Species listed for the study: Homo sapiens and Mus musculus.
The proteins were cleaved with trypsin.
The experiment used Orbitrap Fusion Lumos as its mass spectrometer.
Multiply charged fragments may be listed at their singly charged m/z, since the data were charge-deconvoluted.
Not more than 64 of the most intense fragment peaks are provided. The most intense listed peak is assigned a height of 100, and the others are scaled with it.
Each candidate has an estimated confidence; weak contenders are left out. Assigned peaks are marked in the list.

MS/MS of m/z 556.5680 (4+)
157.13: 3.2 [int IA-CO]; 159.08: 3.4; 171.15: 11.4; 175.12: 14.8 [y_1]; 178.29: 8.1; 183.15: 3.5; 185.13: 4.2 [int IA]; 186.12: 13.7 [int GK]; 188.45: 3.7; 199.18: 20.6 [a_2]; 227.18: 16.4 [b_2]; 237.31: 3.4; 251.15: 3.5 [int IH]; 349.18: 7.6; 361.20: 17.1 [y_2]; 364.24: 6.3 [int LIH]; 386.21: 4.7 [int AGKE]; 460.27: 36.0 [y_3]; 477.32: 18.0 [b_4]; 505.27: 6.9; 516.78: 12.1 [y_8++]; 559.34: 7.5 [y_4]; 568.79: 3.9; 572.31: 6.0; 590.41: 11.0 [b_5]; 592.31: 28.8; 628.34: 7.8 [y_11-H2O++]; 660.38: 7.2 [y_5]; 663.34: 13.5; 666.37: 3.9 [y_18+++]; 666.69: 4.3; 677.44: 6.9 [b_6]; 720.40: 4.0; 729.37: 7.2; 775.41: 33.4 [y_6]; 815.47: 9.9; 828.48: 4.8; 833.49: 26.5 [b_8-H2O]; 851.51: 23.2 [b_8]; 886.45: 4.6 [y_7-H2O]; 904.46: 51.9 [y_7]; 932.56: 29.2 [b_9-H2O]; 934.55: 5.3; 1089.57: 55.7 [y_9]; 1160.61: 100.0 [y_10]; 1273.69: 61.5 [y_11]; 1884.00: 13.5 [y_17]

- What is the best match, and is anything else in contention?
  ILIHISSSVIAGKEDTVVWR
P(correct): 99%

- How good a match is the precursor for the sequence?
  The expected m/z is 556.5679, making the error +0.3 ppm.